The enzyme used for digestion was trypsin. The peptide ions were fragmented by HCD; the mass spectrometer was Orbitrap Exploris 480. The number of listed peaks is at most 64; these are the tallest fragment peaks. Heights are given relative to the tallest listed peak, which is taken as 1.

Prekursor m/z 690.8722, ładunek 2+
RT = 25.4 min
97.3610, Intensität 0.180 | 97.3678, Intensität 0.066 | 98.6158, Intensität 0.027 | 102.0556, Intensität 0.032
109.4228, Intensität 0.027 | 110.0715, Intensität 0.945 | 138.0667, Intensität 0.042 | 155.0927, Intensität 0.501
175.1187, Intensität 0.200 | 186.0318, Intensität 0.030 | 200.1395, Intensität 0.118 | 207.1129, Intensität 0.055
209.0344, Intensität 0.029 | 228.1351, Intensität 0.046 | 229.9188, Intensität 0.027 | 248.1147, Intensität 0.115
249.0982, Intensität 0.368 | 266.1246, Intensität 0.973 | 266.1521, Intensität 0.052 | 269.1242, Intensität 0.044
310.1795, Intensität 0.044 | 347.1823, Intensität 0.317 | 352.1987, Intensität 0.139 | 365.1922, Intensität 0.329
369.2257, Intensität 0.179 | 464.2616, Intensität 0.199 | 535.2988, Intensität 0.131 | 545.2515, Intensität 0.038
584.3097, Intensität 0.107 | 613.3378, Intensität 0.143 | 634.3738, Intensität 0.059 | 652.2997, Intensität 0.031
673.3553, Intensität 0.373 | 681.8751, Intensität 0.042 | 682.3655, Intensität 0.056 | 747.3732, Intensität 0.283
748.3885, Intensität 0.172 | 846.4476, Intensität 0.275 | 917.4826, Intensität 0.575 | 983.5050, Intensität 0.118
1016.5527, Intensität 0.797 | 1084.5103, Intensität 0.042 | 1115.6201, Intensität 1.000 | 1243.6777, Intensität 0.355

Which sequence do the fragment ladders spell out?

The precursor ion at m/z 690.8722 carries charge 2+, so its neutral mass is 1379.730 Da.

y ions: C-terminus first, starting mass water plus a proton (19.018):
y1 175.1187: +156.1009 = R
y3 369.2257: +194.1070 = maybe P + P
y5 584.3097: +215.0840 = possibly N + T, or Q + S (order not shown)
y6 747.3732: +163.0635 = Y
y7 846.4476: +99.0744 = V
y8 917.4826: +71.0350 = A
y9 1016.5527: +99.0701 = V
y10 1115.6201: +99.0674 = V
y11 1243.6777: +128.0576 = Q
From: last y ion; to: whole peptide (MH+); difference: 137.06 = H

From the N-terminus, the b series, with one proton (1.007) as its origin:
b2 266.1246: +265.1173 = possibly H + Q (order not shown)
b3 365.1922: +99.0676 = V
b4 464.2616: +99.0694 = V
b5 535.2988: +71.0372 = A

Together the steps give HQVVAVY[215.0840 Da][194.1070 Da]R, with each open stretch written as its mass.

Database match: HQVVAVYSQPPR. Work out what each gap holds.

SQ accounts for the 215.0840 gap (calc. 215.091).
PP accounts for the 194.1070 gap (calc. 194.106).
Whole peptide: calculated 1379.731 Da, measured 1379.730.

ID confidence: 0.99
Explained peaks: 110.0715 imm. H; 175.1187 y_1; 200.1395 internal-QV-CO; 228.1351 internal-QV; 248.1147 b_2-H2O; 249.0982 b_2-NH3; 266.1246 b_2; 347.1823 b_3-H2O; 352.1987 y_3-NH3; 365.1922 b_3; 369.2257 y_3; 464.2616 b_4; 535.2988 b_5; 584.3097 y_5; 613.3378 y_11-H2O++; 682.3655 parent-NH3++; 747.3732 y_6; 846.4476 y_7; 917.4826 y_8; 1016.5527 y_9; 1115.6201 y_10; 1243.6777 y_11